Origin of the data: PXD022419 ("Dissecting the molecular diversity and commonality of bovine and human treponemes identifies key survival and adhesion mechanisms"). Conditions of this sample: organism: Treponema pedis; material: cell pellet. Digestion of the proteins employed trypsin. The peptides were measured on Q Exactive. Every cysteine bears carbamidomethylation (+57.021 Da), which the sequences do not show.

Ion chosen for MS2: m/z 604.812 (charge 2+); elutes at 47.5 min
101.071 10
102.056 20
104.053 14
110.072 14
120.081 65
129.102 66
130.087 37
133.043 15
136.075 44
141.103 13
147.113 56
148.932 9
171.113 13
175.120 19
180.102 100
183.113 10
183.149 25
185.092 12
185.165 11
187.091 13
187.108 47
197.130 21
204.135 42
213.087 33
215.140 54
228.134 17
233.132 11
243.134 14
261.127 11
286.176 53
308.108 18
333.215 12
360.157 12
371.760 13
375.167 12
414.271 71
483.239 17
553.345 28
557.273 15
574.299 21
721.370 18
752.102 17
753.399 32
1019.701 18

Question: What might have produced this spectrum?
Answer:
1) IM[Oxidation]NLFCPIGK (prob. 0.99)

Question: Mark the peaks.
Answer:
mz,ion
414.271,y4
129.102,y1-H2O
120.081,imm(F)
147.113,y1
187.108,y2-NH3
204.135,y2
130.087,y1-NH3
197.130,b2-CH4SO
574.299,y5
721.370,y6
557.273,y5-NH3
133.043,imm(C(cam))
104.053,imm(M)
375.167,b3
261.127,b2
233.132,a2

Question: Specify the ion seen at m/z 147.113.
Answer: The ion observed at m/z 147.113 is y1. It represents the last residue (K), charge 1+.